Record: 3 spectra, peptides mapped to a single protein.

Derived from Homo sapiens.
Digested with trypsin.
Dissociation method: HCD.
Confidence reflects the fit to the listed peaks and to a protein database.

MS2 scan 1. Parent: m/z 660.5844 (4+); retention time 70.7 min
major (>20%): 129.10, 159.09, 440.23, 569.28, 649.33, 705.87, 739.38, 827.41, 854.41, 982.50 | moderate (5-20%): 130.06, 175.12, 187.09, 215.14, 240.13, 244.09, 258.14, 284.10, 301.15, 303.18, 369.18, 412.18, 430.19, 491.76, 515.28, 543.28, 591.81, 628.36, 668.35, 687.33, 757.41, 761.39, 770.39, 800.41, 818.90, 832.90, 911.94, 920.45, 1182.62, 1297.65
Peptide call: (+43.01)-EKEISGLWNELDSLKDAVEHQR (near certain, 99%)
Marked peaks: 159.09 imm. W | 175.12 y1 | 240.13 internal-KE-H2O | 244.09 internal-NE | 258.14 internal-KE | 301.15 b2 | 303.18 y2 | 412.18 b3-H2O | 430.19 b3 | 440.23 y3 | 491.76 y8++ | 515.28 a4 | 543.28 b4 | 569.28 y4 | 591.81 y10++ | 649.33 y11++ | 668.35 y5 | 687.33 b6 | 705.87 y12++ | 739.38 y6 | 761.39 y13-H2O++ | 770.39 y13++ | 800.41 b7 | 818.90 y14-NH3++ | 827.41 y14++ | 854.41 y7 | 911.94 y15-NH3++ | 920.45 y15++ | 982.50 y8 | 1182.62 y10 | 1297.65 y11

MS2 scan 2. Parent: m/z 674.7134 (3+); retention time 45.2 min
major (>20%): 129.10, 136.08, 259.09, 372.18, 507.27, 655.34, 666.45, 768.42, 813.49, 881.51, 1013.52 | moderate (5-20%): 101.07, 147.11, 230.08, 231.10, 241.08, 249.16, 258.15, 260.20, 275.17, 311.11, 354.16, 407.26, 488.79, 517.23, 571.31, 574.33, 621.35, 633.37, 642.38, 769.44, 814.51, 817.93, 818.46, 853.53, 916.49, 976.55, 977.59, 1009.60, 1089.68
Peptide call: (+42.01)-REVIDLLKPDQVEGIQK (near certain, 99%)
Marked peaks: 101.07 imm. Q | 129.10 y1-H2O | 147.11 y1 | 258.15 y2-NH3 | 275.17 y2 | 507.27 y9++ | 571.31 y10++ | 574.33 y5 | 655.34 b5 | 768.42 b6 | 817.93 b14++ | 881.51 b7 | 1009.60 b8 | 1013.52 y9

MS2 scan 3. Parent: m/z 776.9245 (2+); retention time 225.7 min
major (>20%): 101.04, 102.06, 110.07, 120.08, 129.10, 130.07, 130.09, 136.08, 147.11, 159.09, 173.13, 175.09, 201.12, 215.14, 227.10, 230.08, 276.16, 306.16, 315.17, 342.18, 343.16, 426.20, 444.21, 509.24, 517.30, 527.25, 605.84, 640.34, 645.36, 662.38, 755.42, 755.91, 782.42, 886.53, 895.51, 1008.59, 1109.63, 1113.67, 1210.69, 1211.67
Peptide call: (+43.01)-GELTTLIHQLQEK (near certain, 99%)
Marked peaks: 101.04 b1 | 102.06 imm. E | 110.07 imm. H | 129.10 y1-H2O | 130.09 y1-NH3 | 147.11 y1 | 215.14 internal-LT | 230.08 b2 | 276.16 y2 | 315.17 a3 | 343.16 b3 | 426.20 b4-H2O | 444.21 b4 | 517.30 y4 | 527.25 b5-H2O | 605.84 y10++ | 640.34 b6-H2O | 645.36 y5 | 662.38 y11++ | 782.42 y6 | 895.51 y7 | 1008.59 y8 | 1109.63 y9 | 1210.69 y10

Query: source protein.
Kinectin (KTN1, Q86UP2).

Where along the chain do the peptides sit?
REVIDLLKPDQVEGIQK (249-265), GELTTLIHQLQEK (325-337), EKEISGLWNELDSLKDAVEHQR (1005-1026).

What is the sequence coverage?
4% of the sequence (52 out of 1357 residues).